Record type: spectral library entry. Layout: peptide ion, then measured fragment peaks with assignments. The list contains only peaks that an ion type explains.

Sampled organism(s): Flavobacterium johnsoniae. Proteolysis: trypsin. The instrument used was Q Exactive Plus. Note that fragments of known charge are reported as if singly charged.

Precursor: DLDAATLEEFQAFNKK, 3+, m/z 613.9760
129.102 61 y1-H2O
130.086 33 y1-NH3
145.097 14 int. AT-CO
147.113 25 y1
159.076 58 int. DA-CO
173.092 18 int. AT
187.071 131 int. DA
187.144 87 int. TL-CO
197.128 15 int. TL-H2O
201.123 999 a2
215.139 48 int. TL
226.119 37 int. AAT-H2O
229.118 168 b2
243.145 14 int. NK
244.129 18 int. AAT
258.108 84 int. DAA
262.117 14 int. FN
275.209 23 y2
326.134 16 b3-H2O
344.146 124 b3
359.155 71 int. DAAT
389.249 63 y3
536.318 70 y4
561.784 17 y9-H2O 2+
607.358 95 y5
668.849 18 y11-H2O 2+
704.366 25 y12-H2O 2+
735.417 58 y6
739.888 18 y13-H2O 2+
740.383 25 y13-NH3 2+
797.400 23 y14-H2O 2+
882.481 157 y7
994.505 14 y8-NH3
1011.522 215 y8
1122.562 42 y9-H2O
1140.568 400 y9
1253.655 236 y10
1354.702 256 y11
1425.741 183 y12
1496.773 79 y13
1594.792 33 y14-NH3
1611.803 212 y14
Conf.: almost certain